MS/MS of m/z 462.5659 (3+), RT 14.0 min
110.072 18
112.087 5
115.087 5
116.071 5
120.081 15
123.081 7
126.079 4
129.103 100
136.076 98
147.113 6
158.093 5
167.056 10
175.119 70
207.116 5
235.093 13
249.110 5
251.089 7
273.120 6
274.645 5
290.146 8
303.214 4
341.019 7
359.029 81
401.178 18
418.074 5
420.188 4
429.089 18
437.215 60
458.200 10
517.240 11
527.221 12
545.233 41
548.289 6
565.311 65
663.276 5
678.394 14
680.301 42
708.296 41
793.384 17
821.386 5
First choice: REDGSYIKFDR
P(correct): 0.99
Chemical formula: C60H92N18O20
Calculated mass: 1384.6735 Da
Matched intensity: 65%
Cleavages seen: 8 of 10
Protein's organism: Nitrospira moscoviensis
Measured neutral mass: 1384.676 Da
Peaks accounted for:
ion	m/z
imm(R-NH3)	112.09
imm(F)	120.08
imm(Y)	136.08
y1-NH3	158.09
y1	175.12
b5 2+	273.12
y4-NH3 2+	274.65
y2	290.15
b3	401.18
y3-NH3	420.19
y3	437.22
b4	458.20
a5	517.24
b5-H2O	527.22
b5	545.23
y4-NH3	548.29
y4	565.31
y5	678.39
a6	680.30
b6	708.30
a7	793.38
b7	821.39

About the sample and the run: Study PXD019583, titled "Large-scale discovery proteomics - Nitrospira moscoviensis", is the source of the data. Sample origin: Nitrospira moscoviensis. Recorded for this sample: strain: M-1; genome: NZ_CP011801.1; material: cells; medium: NOB mineral salts medium with nitrite; setting: membrane bioreactor, steady state; extract: membrane protein fraction (DDM solubilised). Protein cleavage by trypsin. Acquired on Q Exactive.